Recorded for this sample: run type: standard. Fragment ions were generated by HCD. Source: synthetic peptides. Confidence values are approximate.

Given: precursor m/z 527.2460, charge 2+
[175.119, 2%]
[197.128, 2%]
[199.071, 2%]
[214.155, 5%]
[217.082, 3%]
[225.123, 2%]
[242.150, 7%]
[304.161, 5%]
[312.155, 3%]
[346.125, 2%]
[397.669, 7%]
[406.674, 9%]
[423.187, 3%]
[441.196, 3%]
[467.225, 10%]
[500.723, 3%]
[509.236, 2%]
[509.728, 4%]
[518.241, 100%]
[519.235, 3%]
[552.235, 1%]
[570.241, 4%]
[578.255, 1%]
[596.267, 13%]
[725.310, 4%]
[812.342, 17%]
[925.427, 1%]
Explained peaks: y1 175.119, y2 304.161, y3 467.225, y4 596.267, y5 725.310, y6 812.342, y6 2+ 406.674, y7 925.427, b2 242.150, y4-H2O 578.255, y6-H2O 2+ 397.669, b2-NH3 225.123, b3-NH3 312.155, b4-NH3 441.196, b5-NH3 570.241, a2 214.155, p-H2O 2+ 518.241, internal-SE-H2O 199.071, internal-SE 217.082, internal-SEE 346.125
Likeliest peptide: QLSEEYER (0.99)
Chemical formula: C44H68N12O18 | Precursor error: -0.0 ppm | Explained intensity: 92% | Neutral mass: 1052.477 Da